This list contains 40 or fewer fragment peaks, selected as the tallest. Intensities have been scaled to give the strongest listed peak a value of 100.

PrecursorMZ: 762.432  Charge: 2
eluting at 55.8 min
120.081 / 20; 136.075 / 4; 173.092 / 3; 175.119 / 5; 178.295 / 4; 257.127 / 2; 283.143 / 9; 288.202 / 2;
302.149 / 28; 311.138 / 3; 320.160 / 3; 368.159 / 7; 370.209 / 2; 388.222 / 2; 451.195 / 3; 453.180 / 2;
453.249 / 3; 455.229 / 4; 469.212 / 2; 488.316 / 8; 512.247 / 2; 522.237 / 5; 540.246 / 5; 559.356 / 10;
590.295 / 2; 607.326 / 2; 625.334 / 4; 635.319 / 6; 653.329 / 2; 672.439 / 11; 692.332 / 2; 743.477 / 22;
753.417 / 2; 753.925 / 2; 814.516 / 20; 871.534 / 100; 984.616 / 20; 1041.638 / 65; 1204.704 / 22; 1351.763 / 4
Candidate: ATFYGIGAALASIIR
Confidence in the match: very high
Molecular formula: C71H114N18O19 | Theoretical neutral mass: 1522.8508 Da | Intensity explained: 93% | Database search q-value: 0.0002 | Order not shown by the fragments: A1-T2, S12-I13
Peaks accounted for:
imm(F)	120.081
imm(Y)	136.075
b2	173.092
y1	175.119
int(FY-CO)	283.143
y2	288.202
b3-H2O	302.149
int(FY)	311.138
b3	320.160
int(FYG)	368.159
y4	488.316
a5	512.247
b5-H2O	522.237
b5	540.246
y5	559.356
a6	625.334
b6-H2O	635.319
b6	653.329
y6	672.439
y7	743.477
precursor-NH3++	753.925
y8	814.516
y9	871.534
y10	984.616
y11	1041.638
y12	1204.704
y13	1351.763

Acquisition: Digest: trypsin. Spectra from LTQ Orbitrap Elite, fragmentation method HCD.